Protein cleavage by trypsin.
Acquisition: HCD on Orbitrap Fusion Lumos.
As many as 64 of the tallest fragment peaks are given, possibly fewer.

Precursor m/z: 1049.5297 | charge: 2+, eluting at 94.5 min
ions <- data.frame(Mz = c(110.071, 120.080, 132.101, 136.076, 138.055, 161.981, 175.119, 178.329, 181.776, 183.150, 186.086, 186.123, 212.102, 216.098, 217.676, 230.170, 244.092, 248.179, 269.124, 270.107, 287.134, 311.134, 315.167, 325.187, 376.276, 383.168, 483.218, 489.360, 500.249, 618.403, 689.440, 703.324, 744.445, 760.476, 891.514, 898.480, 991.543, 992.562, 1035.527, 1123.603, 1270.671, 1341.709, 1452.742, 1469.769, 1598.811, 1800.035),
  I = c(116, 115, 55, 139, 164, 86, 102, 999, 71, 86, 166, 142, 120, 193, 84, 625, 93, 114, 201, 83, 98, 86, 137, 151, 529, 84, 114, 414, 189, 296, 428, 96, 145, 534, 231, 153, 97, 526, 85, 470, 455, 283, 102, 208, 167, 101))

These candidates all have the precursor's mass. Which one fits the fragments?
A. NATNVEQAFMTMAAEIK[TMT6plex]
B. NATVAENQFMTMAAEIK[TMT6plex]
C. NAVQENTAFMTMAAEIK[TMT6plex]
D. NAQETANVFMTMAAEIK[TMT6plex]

A.

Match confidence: 99%
Ions assigned: 120.080 is immonium F | 186.086 is b(2) | 216.098 is int TN | 230.170 is whole tag | 269.124 is b(3)-18 | 270.107 is b(3)-17 | 287.134 is b(3) | 315.167 is int TNV | 376.276 is y(1) | 383.168 is b(4)-18 | 483.218 is b(5)-17 | 489.360 is y(2) | 500.249 is b(5) | 618.403 is y(3) | 689.440 is y(4) | 760.476 is y(5) | 891.514 is y(6) | 992.562 is y(7) | 1123.603 is y(8) | 1270.671 is y(9) | 1341.709 is y(10) | 1452.742 is y(11)-17 | 1469.769 is y(11) | 1598.811 is y(12)